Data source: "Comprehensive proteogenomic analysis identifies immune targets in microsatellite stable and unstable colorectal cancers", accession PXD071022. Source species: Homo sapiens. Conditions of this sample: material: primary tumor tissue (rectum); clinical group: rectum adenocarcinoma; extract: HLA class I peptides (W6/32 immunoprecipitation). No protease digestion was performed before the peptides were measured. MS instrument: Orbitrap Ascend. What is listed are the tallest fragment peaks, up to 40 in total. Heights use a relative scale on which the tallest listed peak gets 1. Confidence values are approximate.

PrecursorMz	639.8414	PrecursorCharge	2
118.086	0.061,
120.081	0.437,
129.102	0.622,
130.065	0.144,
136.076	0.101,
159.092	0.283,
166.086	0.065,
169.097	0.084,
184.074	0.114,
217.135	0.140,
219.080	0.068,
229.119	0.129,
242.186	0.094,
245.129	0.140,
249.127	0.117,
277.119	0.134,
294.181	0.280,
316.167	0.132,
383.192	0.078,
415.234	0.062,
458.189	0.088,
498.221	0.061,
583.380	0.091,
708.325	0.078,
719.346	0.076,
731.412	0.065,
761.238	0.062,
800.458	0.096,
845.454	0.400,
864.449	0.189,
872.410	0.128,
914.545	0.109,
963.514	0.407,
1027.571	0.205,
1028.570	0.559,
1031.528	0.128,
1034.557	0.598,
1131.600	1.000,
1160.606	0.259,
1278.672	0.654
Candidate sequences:
* FPAVDDNLLKF (prob. 0.99)
PTMs: none
Elemental formula: C61H91N13O17
Theoretical neutral mass: 1277.6656 Da
Precursor error: +2.1 ppm
Intensity explained: 55%
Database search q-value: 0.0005
Taxon: Homo sapiens
Order taken from the database: D5-L8
Labelled peaks: 120.081 Imm-F | 166.086 y1 | 169.097 int. PA | 217.135 a2 | 242.186 int. LK | 245.129 b2 | 294.181 y2 | 316.167 b3 | 383.192 int. PAVD | 415.234 b4 | 458.189 int. DDNL | 498.221 int. PAVDD | 731.412 y6-H2O | 864.449 y7 | 872.410 b8 | 963.514 y8 | 1034.557 y9 | 1131.600 y10 | 1278.672 precursor